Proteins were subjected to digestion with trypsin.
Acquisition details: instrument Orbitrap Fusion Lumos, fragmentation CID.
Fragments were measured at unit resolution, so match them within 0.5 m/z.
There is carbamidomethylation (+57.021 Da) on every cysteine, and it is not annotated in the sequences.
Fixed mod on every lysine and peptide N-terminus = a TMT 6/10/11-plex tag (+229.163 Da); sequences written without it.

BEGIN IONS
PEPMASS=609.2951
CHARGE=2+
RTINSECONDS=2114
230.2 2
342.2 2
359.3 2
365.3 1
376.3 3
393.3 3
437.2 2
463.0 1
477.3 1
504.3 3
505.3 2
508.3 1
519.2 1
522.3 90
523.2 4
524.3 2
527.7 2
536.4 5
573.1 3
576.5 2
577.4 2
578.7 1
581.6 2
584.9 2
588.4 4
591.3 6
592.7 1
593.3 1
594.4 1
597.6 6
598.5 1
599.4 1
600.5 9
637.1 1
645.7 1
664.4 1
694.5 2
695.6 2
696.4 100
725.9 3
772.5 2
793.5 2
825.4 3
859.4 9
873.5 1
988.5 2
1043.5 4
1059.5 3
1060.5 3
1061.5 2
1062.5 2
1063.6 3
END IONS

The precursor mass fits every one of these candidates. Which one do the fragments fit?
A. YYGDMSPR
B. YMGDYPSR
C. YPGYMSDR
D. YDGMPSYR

Best fit: B

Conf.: secure, 99%
Interpreted peaks:
359.3	y3
522.3	y4
825.4	y7
393.3	b1
524.3	b2
696.4	b4
859.4	b5
1043.5	b7
504.3	y4-18
600.5	prec-18(2+)
523.2	y4 M+1